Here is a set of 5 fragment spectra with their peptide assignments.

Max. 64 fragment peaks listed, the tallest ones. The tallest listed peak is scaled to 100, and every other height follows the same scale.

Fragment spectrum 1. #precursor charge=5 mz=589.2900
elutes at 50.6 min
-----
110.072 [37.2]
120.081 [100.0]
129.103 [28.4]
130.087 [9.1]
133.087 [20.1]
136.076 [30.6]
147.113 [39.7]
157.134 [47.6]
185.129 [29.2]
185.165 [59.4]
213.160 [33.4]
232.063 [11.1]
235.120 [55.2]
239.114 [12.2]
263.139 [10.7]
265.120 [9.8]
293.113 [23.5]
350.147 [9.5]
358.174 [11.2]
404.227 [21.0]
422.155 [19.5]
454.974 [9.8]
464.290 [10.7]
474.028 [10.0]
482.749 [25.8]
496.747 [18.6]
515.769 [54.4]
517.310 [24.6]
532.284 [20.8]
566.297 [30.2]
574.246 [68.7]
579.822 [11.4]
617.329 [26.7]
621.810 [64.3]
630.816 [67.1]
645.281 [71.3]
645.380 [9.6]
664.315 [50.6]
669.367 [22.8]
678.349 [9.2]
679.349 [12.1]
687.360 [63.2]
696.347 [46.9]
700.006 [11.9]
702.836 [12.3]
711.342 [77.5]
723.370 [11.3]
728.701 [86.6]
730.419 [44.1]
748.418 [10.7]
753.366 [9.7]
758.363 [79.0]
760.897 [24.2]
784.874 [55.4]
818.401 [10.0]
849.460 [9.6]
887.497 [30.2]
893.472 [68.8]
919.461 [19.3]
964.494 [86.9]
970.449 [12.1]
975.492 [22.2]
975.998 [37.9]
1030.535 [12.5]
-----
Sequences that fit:
  [Acetyl]-LATDKNDPHLC[Carbamidomethyl]DFIETHYLNEQVK (highly likely, 90%)
Protein: Ferritin heavy chain (FTH1, P02794); Protein positions: 121-144; Organism: Homo sapiens
Assignments:
-----
110.072 [37.2] "immonium H"
120.081 [100.0] "immonium F"
129.103 [28.4] "y1-18"
130.087 [9.1] "y1-17"
133.087 [20.1] "unknown"
136.076 [30.6] "immonium Y"
147.113 [39.7] "y1"
157.134 [47.6] "unknown"
185.129 [29.2] "unknown"
185.165 [59.4] "unknown"
213.160 [33.4] "unknown"
232.063 [11.1] "unknown"
235.120 [55.2] "unknown"
239.114 [12.2] "unknown"
263.139 [10.7] "unknown"
265.120 [9.8] "unknown"
293.113 [23.5] "unknown"
350.147 [9.5] "int DPH"
358.174 [11.2] "int DKN"
404.227 [21.0] "unknown"
422.155 [19.5] "unknown"
454.974 [9.8] "unknown"
464.290 [10.7] "unknown"
474.028 [10.0] "unknown"
482.749 [25.8] "unknown"
496.747 [18.6] "unknown"
515.769 [54.4] "y8^2"
517.310 [24.6] "unknown"
532.284 [20.8] "unknown"
566.297 [30.2] "y9^2"
574.246 [68.7] "unknown"
579.822 [11.4] "unknown"
617.329 [26.7] "y5"
621.810 [64.3] "y10-18^2"
630.816 [67.1] "y10^2"
645.281 [71.3] "unknown"
645.380 [9.6] "unknown"
664.315 [50.6] "unknown"
669.367 [22.8] "unknown"
678.349 [9.2] "y11-18^2"
679.349 [12.1] "unknown"
687.360 [63.2] "y11^2"
696.347 [46.9] "unknown"
700.006 [11.9] "unknown"
702.836 [12.3] "unknown"
711.342 [77.5] "unknown"
723.370 [11.3] "unknown"
728.701 [86.6] "unknown"
730.419 [44.1] "y6"
748.418 [10.7] "unknown"
753.366 [9.7] "y18^3"
758.363 [79.0] "unknown"
760.897 [24.2] "y12^2"
784.874 [55.4] "unknown"
818.401 [10.0] "y13^2"
849.460 [9.6] "unknown"
887.497 [30.2] "unknown"
893.472 [68.8] "y7"
919.461 [19.3] "unknown"
964.494 [86.9] "unknown"
970.449 [12.1] "unknown"
975.492 [22.2] "unknown"
975.998 [37.9] "unknown"
1030.535 [12.5] "y8"
-----

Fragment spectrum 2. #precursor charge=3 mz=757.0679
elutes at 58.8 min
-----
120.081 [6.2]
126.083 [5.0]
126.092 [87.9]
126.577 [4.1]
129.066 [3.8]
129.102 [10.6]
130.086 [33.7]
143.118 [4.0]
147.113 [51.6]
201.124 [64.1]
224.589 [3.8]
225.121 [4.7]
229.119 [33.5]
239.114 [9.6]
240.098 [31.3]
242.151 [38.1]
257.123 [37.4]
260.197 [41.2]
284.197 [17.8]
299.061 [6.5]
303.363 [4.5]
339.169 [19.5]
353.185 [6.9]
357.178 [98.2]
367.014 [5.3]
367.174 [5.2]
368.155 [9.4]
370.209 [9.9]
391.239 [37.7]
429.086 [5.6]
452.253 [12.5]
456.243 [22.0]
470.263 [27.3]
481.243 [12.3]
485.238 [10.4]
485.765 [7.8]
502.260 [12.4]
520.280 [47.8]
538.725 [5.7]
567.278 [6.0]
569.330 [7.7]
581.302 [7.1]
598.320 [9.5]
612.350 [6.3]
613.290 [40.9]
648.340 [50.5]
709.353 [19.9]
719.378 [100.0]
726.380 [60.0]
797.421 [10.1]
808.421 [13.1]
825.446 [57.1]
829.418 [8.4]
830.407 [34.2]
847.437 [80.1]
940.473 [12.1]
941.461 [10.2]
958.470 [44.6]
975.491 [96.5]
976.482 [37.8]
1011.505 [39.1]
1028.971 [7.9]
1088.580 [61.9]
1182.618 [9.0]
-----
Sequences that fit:
  DLQQQLVDAK[Acetyl]LQQAQEMLK (almost certain, 99%)
Protein: Alpha-taxilin (TXLNA, P40222); Protein positions: 331-349; Organism: Homo sapiens
Assignments:
-----
120.081 [6.2] "unknown"
126.083 [5.0] "unknown"
126.092 [87.9] "immonium K(ac)-17"
126.577 [4.1] "unknown"
129.066 [3.8] "unknown"
129.102 [10.6] "y1-18"
130.086 [33.7] "y1-17"
143.118 [4.0] "immonium K(ac)"
147.113 [51.6] "y1"
201.124 [64.1] "a2"
224.589 [3.8] "unknown"
225.121 [4.7] "unknown"
229.119 [33.5] "b2"
239.114 [9.6] "unknown"
240.098 [31.3] "unknown"
242.151 [38.1] "int LQ"
257.123 [37.4] "int QQ"
260.197 [41.2] "y2"
284.197 [17.8] "int K[Acetyl]L"
299.061 [6.5] "unknown"
303.363 [4.5] "unknown"
339.169 [19.5] "b3-18"
353.185 [6.9] "unknown"
357.178 [98.2] "b3"
367.014 [5.3] "unknown"
367.174 [5.2] "unknown"
368.155 [9.4] "unknown"
370.209 [9.9] "int LQQ"
391.239 [37.7] "y3"
429.086 [5.6] "unknown"
452.253 [12.5] "unknown"
456.243 [22.0] "int QLVD"
470.263 [27.3] "int DAK[Acetyl]L"
481.243 [12.3] "unknown"
485.238 [10.4] "b4"
485.765 [7.8] "unknown"
502.260 [12.4] "unknown"
520.280 [47.8] "y4"
538.725 [5.7] "unknown"
567.278 [6.0] "unknown"
569.330 [7.7] "unknown"
581.302 [7.1] "unknown"
598.320 [9.5] "unknown"
612.350 [6.3] "unknown"
613.290 [40.9] "b5"
648.340 [50.5] "y5"
709.353 [19.9] "b6-17"
719.378 [100.0] "y6"
726.380 [60.0] "b6"
797.421 [10.1] "unknown"
808.421 [13.1] "b7-17"
825.446 [57.1] "b7"
829.418 [8.4] "y7-18"
830.407 [34.2] "y7-17"
847.437 [80.1] "y7"
940.473 [12.1] "b8"
941.461 [10.2] "unknown"
958.470 [44.6] "y8-17"
975.491 [96.5] "y8"
976.482 [37.8] "unknown"
1011.505 [39.1] "b9"
1028.971 [7.9] "unknown"
1088.580 [61.9] "y9"
1182.618 [9.0] "unknown"
-----

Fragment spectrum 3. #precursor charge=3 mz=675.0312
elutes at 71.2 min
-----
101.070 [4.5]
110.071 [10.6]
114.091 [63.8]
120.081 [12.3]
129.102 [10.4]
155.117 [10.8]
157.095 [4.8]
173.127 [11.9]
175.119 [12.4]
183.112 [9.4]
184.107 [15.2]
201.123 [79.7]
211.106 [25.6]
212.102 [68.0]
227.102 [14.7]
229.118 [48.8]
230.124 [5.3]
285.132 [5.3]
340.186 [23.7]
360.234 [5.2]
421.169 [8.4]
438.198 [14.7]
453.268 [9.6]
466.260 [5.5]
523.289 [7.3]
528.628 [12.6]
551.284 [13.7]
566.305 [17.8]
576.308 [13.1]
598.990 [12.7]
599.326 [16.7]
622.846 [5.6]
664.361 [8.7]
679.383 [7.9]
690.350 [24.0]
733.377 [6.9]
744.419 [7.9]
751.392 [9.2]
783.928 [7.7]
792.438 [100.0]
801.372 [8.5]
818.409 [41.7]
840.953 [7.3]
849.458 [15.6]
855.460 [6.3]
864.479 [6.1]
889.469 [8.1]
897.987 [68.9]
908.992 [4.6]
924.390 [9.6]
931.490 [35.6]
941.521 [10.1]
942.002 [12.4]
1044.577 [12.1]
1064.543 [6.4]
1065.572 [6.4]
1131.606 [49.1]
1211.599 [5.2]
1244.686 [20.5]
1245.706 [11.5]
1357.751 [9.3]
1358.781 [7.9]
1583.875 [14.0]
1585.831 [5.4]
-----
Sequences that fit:
  [Acetyl]-VSPNPELLSLLQNSEGKR (almost certain, 99%)
Protein: Synaptopodin-2 (SYNPO2, Q9UMS6); Protein positions: 704-721; Organism: Homo sapiens
Assignments:
-----
101.070 [4.5] "immonium Q"
110.071 [10.6] "unknown"
114.091 [63.8] "a1"
120.081 [12.3] "unknown"
129.102 [10.4] "unknown"
155.117 [10.8] "unknown"
157.095 [4.8] "unknown"
173.127 [11.9] "unknown"
175.119 [12.4] "y1"
183.112 [9.4] "unknown"
184.107 [15.2] "int PN-28"
201.123 [79.7] "a2"
211.106 [25.6] "b2-18"
212.102 [68.0] "int PN"
227.102 [14.7] "int PE"
229.118 [48.8] "b2"
230.124 [5.3] "unknown"
285.132 [5.3] "unknown"
340.186 [23.7] "int PEL"
360.234 [5.2] "y3"
421.169 [8.4] "unknown"
438.198 [14.7] "int PNPE"
453.268 [9.6] "int PELL"
466.260 [5.5] "unknown"
523.289 [7.3] "unknown"
528.628 [12.6] "unknown"
551.284 [13.7] "int PNPEL"
566.305 [17.8] "y10^2"
576.308 [13.1] "y5"
598.990 [12.7] "y16^3"
599.326 [16.7] "y16^3 iso1"
622.846 [5.6] "y11^2"
664.361 [8.7] "int PNPELL"
679.383 [7.9] "y12^2"
690.350 [24.0] "y6"
733.377 [6.9] "unknown"
744.419 [7.9] "unknown"
751.392 [9.2] "unknown"
783.928 [7.7] "y14-17^2"
792.438 [100.0] "y14^2"
801.372 [8.5] "unknown"
818.409 [41.7] "y7"
840.953 [7.3] "y15-17^2"
849.458 [15.6] "y15^2"
855.460 [6.3] "unknown"
864.479 [6.1] "unknown"
889.469 [8.1] "y16-17^2"
897.987 [68.9] "y16^2"
908.992 [4.6] "unknown"
924.390 [9.6] "unknown"
931.490 [35.6] "y8"
941.521 [10.1] "unknown"
942.002 [12.4] "unknown"
1044.577 [12.1] "y9"
1064.543 [6.4] "unknown"
1065.572 [6.4] "unknown"
1131.606 [49.1] "y10"
1211.599 [5.2] "unknown"
1244.686 [20.5] "y11"
1245.706 [11.5] "unknown"
1357.751 [9.3] "unknown"
1358.781 [7.9] "unknown"
1583.875 [14.0] "y14"
1585.831 [5.4] "unknown"
-----

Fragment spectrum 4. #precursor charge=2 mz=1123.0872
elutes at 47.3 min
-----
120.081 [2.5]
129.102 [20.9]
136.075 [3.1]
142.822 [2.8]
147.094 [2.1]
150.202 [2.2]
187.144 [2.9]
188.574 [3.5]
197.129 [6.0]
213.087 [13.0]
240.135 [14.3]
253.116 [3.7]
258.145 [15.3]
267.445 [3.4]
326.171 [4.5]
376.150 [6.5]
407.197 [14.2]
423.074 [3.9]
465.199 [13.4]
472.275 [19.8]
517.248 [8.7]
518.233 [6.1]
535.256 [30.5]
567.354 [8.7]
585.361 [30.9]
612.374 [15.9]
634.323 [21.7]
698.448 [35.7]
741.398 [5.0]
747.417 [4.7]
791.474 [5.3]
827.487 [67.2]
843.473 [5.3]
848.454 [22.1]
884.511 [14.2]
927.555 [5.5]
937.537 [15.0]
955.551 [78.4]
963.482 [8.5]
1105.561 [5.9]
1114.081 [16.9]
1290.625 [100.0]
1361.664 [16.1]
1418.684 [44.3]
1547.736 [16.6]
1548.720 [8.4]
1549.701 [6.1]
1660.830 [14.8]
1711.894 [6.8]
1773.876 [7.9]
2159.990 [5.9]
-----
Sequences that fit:
  LTEKLLEGAPTEDTLVQMEK (almost certain, 99%)
Protein: Folliculin (FLCN, Q8NFG4); Protein positions: 269-288; Organism: Homo sapiens
Assignments:
-----
120.081 [2.5] "unknown"
129.102 [20.9] "y1-18"
136.075 [3.1] "unknown"
142.822 [2.8] "unknown"
147.094 [2.1] "unknown"
150.202 [2.2] "unknown"
187.144 [2.9] "a2"
188.574 [3.5] "unknown"
197.129 [6.0] "b2-18"
213.087 [13.0] "unknown"
240.135 [14.3] "unknown"
253.116 [3.7] "unknown"
258.145 [15.3] "y2-18"
267.445 [3.4] "unknown"
326.171 [4.5] "b3-18"
376.150 [6.5] "unknown"
407.197 [14.2] "y3"
423.074 [3.9] "unknown"
465.199 [13.4] "unknown"
472.275 [19.8] "b4"
517.248 [8.7] "y4-18"
518.233 [6.1] "y4-17"
535.256 [30.5] "y4"
567.354 [8.7] "b5-18"
585.361 [30.9] "b5"
612.374 [15.9] "unknown"
634.323 [21.7] "y5"
698.448 [35.7] "b6"
741.398 [5.0] "unknown"
747.417 [4.7] "unknown"
791.474 [5.3] "unknown"
827.487 [67.2] "b7"
843.473 [5.3] "unknown"
848.454 [22.1] "y7"
884.511 [14.2] "b8"
927.555 [5.5] "a9"
937.537 [15.0] "b9-18"
955.551 [78.4] "b9"
963.482 [8.5] "y8"
1105.561 [5.9] "unknown"
1114.081 [16.9] "precursor-18^2"
1290.625 [100.0] "y11"
1361.664 [16.1] "y12"
1418.684 [44.3] "y13"
1547.736 [16.6] "y14"
1548.720 [8.4] "unknown"
1549.701 [6.1] "unknown"
1660.830 [14.8] "unknown"
1711.894 [6.8] "unknown"
1773.876 [7.9] "unknown"
2159.990 [5.9] "unknown"
-----

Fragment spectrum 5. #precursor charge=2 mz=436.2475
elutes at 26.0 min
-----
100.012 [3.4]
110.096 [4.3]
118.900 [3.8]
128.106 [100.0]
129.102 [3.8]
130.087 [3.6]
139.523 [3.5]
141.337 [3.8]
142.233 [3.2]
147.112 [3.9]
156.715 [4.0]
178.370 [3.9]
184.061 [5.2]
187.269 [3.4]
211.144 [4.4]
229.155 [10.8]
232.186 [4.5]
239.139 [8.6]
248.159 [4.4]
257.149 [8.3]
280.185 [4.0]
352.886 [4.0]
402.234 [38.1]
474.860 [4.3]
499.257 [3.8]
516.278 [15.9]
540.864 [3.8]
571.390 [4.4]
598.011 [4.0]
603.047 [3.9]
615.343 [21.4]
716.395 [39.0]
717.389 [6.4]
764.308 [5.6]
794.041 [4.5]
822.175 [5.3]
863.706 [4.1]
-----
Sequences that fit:
  [Acetyl]-LTVNPGTK (almost certain, 99%)
Protein: Poly [ADP-ribose] polymerase 1 (PARP1, P09874); Protein positions: 655-662; Organism: Homo sapiens
Assignments:
-----
100.012 [3.4] "unknown"
110.096 [4.3] "unknown"
118.900 [3.8] "unknown"
128.106 [100.0] "a1"
129.102 [3.8] "y1-18"
130.087 [3.6] "y1-17"
139.523 [3.5] "unknown"
141.337 [3.8] "unknown"
142.233 [3.2] "unknown"
147.112 [3.9] "y1"
156.715 [4.0] "unknown"
178.370 [3.9] "unknown"
184.061 [5.2] "unknown"
187.269 [3.4] "unknown"
211.144 [4.4] "unknown"
229.155 [10.8] "a2"
232.186 [4.5] "unknown"
239.139 [8.6] "b2-18"
248.159 [4.4] "y2"
257.149 [8.3] "b2"
280.185 [4.0] "unknown"
352.886 [4.0] "unknown"
402.234 [38.1] "y4"
474.860 [4.3] "unknown"
499.257 [3.8] "y5-17"
516.278 [15.9] "y5"
540.864 [3.8] "unknown"
571.390 [4.4] "unknown"
598.011 [4.0] "unknown"
603.047 [3.9] "unknown"
615.343 [21.4] "y6"
716.395 [39.0] "y7"
717.389 [6.4] "unknown"
764.308 [5.6] "unknown"
794.041 [4.5] "unknown"
822.175 [5.3] "unknown"
863.706 [4.1] "unknown"
-----

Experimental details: Source species: Homo sapiens. Digest: trypsin. The method of fragmentation was HCD.